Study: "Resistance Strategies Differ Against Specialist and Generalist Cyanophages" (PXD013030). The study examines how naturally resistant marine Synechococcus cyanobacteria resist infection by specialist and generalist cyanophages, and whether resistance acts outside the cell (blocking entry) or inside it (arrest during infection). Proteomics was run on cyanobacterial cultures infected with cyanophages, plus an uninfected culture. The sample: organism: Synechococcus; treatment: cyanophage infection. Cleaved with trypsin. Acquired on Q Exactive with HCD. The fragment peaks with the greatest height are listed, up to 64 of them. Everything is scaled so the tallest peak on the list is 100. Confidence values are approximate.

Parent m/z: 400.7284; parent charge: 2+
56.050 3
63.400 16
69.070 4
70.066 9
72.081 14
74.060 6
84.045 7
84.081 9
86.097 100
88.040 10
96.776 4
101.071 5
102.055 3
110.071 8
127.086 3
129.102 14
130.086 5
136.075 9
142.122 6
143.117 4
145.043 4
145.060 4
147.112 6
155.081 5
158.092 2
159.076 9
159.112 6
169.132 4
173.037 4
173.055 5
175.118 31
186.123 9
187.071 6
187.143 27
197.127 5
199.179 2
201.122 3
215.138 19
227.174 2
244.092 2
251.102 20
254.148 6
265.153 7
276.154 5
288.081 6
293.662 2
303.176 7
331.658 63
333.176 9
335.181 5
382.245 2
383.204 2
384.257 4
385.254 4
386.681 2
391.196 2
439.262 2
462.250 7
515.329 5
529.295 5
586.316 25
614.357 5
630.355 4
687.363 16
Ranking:
* ITGPVGKE, probable
Modified residues: none; Explained intensity: 50%; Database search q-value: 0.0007; Neutral mass: 799.442 Da; Order not fixed by the main ion series: P4-V5, K7-E8
Interpreted peaks: imm P 70.07, imm V 72.08, imm T 74.06, imm E-H2O 84.05, imm K-NH3 84.08, imm L/I 86.10, imm E 102.06, int. GP-CO 127.09, int. GP 155.08, int. TG 159.08, int. GK 186.12, a2+ 187.14, b2-H2O+ 197.13, b2+ 215.14, b3-H2O+ 254.15, y5++ 265.15, y2+ 276.15, y6++ 293.66, y3+ 333.18, y7-H2O++ 335.18, int. PVGK 382.25, y5+ 529.30, y6+ 586.32, y7+ 687.36